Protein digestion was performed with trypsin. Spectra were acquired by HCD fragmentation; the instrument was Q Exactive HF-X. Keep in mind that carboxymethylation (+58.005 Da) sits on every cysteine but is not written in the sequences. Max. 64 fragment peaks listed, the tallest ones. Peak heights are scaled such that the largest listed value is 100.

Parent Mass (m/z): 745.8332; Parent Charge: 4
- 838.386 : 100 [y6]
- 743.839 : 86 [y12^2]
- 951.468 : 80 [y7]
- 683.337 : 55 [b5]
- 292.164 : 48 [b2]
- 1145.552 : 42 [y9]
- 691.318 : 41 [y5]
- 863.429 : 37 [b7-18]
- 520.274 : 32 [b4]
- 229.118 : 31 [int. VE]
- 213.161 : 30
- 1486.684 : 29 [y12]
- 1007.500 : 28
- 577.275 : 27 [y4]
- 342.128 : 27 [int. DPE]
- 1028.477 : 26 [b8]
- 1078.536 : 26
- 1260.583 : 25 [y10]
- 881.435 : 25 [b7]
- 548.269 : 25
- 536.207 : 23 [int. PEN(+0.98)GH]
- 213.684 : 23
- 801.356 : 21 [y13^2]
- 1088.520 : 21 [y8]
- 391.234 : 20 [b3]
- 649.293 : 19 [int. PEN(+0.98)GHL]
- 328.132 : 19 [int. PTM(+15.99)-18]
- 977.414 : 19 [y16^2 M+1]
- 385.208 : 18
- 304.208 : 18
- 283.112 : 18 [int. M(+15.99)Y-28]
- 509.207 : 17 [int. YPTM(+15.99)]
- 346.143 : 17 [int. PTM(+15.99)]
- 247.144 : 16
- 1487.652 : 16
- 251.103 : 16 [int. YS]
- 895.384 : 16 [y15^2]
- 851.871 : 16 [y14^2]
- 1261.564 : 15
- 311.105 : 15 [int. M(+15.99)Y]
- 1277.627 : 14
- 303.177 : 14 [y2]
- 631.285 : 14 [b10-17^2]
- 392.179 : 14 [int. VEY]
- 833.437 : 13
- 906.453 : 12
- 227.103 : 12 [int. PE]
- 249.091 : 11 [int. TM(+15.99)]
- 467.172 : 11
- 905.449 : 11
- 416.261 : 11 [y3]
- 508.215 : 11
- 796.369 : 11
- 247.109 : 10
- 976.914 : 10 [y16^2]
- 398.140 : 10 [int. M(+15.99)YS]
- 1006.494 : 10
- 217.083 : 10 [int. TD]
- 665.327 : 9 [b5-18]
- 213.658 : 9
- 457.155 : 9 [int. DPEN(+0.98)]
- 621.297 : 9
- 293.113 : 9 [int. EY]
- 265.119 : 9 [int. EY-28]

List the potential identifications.
YKVEYPTM(+15.99)YSTDPEN(+0.98)GHLFNCIQR
Conf.: 98%

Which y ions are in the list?
y2, y3, y4, y5, y6, y7, y8, y9, y10, y12, y13, y14, y15 and y16.